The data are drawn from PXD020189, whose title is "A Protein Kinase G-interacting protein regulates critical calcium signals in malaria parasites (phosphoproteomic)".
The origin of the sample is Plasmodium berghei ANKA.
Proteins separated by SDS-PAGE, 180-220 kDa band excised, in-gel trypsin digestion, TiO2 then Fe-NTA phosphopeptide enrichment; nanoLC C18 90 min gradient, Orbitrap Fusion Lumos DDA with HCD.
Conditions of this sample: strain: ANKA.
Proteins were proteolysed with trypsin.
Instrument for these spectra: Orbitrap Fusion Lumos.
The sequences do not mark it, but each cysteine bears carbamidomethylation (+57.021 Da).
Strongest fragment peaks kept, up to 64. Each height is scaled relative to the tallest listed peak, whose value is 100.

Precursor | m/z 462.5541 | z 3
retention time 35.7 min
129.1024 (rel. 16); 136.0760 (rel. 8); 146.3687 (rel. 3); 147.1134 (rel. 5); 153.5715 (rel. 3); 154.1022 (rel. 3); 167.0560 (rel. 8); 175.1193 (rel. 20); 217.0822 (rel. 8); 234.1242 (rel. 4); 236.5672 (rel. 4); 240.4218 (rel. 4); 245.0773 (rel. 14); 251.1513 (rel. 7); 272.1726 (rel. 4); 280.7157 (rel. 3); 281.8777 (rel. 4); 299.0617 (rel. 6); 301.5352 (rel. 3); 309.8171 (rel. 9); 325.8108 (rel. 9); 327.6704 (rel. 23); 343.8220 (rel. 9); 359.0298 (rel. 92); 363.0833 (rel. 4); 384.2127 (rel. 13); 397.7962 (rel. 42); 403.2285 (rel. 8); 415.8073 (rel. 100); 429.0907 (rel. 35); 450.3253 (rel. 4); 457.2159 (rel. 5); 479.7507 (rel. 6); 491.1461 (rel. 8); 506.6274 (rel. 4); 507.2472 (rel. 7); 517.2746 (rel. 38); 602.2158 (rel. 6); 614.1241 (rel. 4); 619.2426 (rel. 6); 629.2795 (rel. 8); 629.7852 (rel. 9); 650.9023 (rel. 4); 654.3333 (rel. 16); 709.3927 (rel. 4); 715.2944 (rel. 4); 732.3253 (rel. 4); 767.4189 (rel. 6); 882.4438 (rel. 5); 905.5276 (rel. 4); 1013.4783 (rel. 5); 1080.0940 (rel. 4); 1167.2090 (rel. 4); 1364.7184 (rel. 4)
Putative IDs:
1. KDEMDIHNLDR: 99%
Modifications: none
Backbone bonds with an ion: 8 of 10
Order not fixed by the main ion series: D2-E3, L9-D10
Peak annotations:
129.1024 (rel. 16) (?); 136.0760 (rel. 8) (?); 146.3687 (rel. 3) (?); 147.1134 (rel. 5) (?); 153.5715 (rel. 3) (?); 154.1022 (rel. 3) (?); 167.0560 (rel. 8) (?); 175.1193 (rel. 20) (y1); 217.0822 (rel. 8) (?); 234.1242 (rel. 4) (?); 236.5672 (rel. 4) (?); 240.4218 (rel. 4) (?); 245.0773 (rel. 14) (?); 251.1513 (rel. 7) (?); 272.1726 (rel. 4) (?); 280.7157 (rel. 3) (?); 281.8777 (rel. 4) (?); 299.0617 (rel. 6) (?); 301.5352 (rel. 3) (?); 309.8171 (rel. 9) (?); 325.8108 (rel. 9) (?); 327.6704 (rel. 23) (y5(2+)); 343.8220 (rel. 9) (?); 359.0298 (rel. 92) (?); 363.0833 (rel. 4) (?); 384.2127 (rel. 13) (y6(2+)); 397.7962 (rel. 42) (?); 403.2285 (rel. 8) (y3); 415.8073 (rel. 100) (?); 429.0907 (rel. 35) (?); 450.3253 (rel. 4) (?); 457.2159 (rel. 5) (?); 479.7507 (rel. 6) (?); 491.1461 (rel. 8) (internal DEMD); 506.6274 (rel. 4) (?); 507.2472 (rel. 7) (y8(2+)); 517.2746 (rel. 38) (y4); 602.2158 (rel. 6) (b5-17); 614.1241 (rel. 4) (?); 619.2426 (rel. 6) (b5); 629.2795 (rel. 8) (y10(2+)); 629.7852 (rel. 9) (y10(2+) isotope); 650.9023 (rel. 4) (?); 654.3333 (rel. 16) (y5); 709.3927 (rel. 4) (?); 715.2944 (rel. 4) (b6-17); 732.3253 (rel. 4) (b6); 767.4189 (rel. 6) (y6); 882.4438 (rel. 5) (y7); 905.5276 (rel. 4) (?); 1013.4783 (rel. 5) (y8); 1080.0940 (rel. 4) (?); 1167.2090 (rel. 4) (?); 1364.7184 (rel. 4) (?)